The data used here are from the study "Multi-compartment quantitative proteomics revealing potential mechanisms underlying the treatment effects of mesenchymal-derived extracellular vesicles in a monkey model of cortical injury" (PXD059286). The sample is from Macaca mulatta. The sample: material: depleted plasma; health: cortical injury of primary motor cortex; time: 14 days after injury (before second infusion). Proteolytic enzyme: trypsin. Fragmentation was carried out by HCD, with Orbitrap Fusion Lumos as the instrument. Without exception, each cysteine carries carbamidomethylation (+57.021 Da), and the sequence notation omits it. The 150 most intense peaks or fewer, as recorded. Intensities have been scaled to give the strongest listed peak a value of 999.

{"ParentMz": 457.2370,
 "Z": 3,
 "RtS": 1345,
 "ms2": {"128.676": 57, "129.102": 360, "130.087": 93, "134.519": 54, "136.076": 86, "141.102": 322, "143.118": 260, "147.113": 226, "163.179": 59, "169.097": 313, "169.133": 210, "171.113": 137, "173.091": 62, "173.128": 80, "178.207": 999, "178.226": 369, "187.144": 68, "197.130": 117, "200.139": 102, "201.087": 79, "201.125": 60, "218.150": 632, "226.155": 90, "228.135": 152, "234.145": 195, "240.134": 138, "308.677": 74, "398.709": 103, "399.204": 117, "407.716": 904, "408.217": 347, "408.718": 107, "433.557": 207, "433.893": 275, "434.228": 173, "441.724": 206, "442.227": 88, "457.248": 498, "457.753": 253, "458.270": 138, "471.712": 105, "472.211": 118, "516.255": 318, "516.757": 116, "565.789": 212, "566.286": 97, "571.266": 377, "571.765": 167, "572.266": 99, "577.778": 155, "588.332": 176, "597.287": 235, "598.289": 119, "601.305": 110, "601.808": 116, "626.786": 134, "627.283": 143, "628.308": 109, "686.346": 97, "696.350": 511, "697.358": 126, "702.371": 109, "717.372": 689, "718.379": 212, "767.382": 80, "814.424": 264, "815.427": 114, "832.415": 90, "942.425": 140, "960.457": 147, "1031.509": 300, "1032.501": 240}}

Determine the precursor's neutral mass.
1368.689 Da, obtained as 3 × (m/z − 1.00728).

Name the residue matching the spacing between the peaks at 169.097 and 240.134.
The gap is 71.037, which matches alanine (A), residue mass 71.037.

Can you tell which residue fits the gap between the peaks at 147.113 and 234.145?
The gap equals 87.032 and corresponds to serine (S), which has a residue mass of 87.032.

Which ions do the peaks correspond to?
147.113 (y1 +K), 234.145 (y2 +S), 588.332 (y5 +PKE), 702.371 (y6 +N), 960.457 (y8 +EE), 1031.509 (y9 +A), 516.255 (y9++), 565.789 (y10++ +V), 601.305 (y11++ +A), 433.557 (y12+++ +P), 169.097 (b2 +AP), 240.134 (b3 +A), 129.102 (y1-H2O), 130.087 (y1-NH3), 173.091 (y3-H2O++), 141.102 (a2), 442.227 (internal PKES), 597.287 (internal PAVAEE), 433.893 (y12+++ isotope), 434.228 (y12+++ 2nd isotope), 516.757 (y9++ isotope), 566.286 (y10++ isotope), 598.289 (internal PAVAEE isotope), 601.808 (y11++ isotope)

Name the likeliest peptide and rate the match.
APAVAEENPKESK
Match confidence: very high, 99%